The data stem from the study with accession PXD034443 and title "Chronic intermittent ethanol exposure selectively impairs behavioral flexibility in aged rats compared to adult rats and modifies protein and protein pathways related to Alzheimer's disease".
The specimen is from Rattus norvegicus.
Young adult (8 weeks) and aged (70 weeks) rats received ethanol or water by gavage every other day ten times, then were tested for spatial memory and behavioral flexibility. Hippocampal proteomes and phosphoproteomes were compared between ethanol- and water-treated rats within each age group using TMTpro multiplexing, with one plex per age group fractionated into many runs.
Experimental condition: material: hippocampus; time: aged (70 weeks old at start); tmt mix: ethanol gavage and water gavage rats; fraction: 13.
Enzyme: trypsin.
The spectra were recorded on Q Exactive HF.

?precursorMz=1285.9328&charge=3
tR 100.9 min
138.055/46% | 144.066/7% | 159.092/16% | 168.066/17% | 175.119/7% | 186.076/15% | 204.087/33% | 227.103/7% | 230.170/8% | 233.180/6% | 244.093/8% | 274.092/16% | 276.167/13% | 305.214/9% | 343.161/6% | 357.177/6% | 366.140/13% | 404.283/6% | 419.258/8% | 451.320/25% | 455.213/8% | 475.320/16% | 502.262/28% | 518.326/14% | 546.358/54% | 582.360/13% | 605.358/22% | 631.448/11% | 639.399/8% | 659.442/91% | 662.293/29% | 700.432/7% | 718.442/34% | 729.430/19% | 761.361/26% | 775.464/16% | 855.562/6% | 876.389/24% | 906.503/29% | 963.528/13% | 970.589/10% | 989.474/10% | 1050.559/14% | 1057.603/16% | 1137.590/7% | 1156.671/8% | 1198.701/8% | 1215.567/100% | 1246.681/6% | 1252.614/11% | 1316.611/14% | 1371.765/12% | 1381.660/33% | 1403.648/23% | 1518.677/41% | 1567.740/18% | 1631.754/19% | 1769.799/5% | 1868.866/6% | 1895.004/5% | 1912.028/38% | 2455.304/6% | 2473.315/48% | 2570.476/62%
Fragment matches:
159.09 immonium W
175.12 y1
227.10 PE internal
244.09 QD internal
276.17 y2
305.21 tag ion
343.16 DVQ internal
357.18 QDI internal
419.26 b1
455.21 PELD internal
502.26 y4
518.33 b2
605.36 b3
662.29 y5
700.43 b4-H2O
718.44 b4
761.36 y6
775.46 b5
876.39 y7
906.50 b6
963.53 b7
989.47 y8
1050.56 b8
1137.59 b9
1215.57 y10
1252.61 b10
1316.61 y11
1381.66 b11
1403.65 y12
1518.68 y13
1567.74 b12
1631.75 y14
1769.80 b14
1868.87 b15
Sequence: (tmtpro)-NVSIGMGSSDEWSDVQDIIDSTPELDVC(cam)PETR
Est. probability: 99%
Molecular formula: C155[13C]7H256N40[15N]2O62S2
Error: -0.6 ppm
Intensity explained: 50%
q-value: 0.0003
Species: Rattus norvegicus
Observed mass: 3854.777 Da